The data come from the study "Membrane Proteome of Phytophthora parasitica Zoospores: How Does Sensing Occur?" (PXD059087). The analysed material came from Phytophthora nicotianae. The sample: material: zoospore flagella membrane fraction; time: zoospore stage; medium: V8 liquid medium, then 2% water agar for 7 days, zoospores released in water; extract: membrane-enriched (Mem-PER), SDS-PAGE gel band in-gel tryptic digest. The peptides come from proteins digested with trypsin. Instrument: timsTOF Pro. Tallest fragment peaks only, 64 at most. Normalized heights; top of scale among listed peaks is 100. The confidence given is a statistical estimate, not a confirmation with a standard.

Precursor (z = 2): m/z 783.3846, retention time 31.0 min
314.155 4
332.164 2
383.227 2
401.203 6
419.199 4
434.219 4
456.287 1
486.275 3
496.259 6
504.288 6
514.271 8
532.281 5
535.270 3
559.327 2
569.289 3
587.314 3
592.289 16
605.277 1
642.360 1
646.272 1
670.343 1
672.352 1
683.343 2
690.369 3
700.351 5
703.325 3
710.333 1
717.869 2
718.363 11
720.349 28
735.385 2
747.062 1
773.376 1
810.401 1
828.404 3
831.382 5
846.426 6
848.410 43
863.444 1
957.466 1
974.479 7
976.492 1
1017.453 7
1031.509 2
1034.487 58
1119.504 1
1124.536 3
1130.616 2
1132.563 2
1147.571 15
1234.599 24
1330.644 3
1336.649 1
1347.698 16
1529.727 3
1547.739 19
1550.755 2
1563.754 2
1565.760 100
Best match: MSLSLWQQGTC(+57.02)VR
Conf.: 99%
Other possibilities: none
Modifications: carbamidomethylation on C11 | Elemental formula: C66H108N20O20S2 | Mass error: +3.6 ppm | Bond coverage: 10 of 12
Annotated peaks: 1565.760 is p; 1034.487 is y8; 848.410 is y7; 720.349 is y6; 1234.599 is y10; 592.289 is y5; 1347.698 is y11; 1147.571 is y9; 718.363 is b6; 514.271 is b5-H2O; 1017.453 is y8-NH3; 974.479 is b8; 504.288 is a5; 846.426 is b7; 831.382 is y7-NH3; 532.281 is b5; 700.351 is b6-H2O; 314.155 is b3-H2O; 419.199 is b4; 434.219 is y3; 535.270 is y4; 690.369 is a6; 828.404 is b7-H2O; 1330.644 is y11-NH3; 703.325 is y6-NH3; 717.869 is y12 2+; 332.164 is b3; 1031.509 is b9; 1132.563 is b10; 957.466 is b8-NH3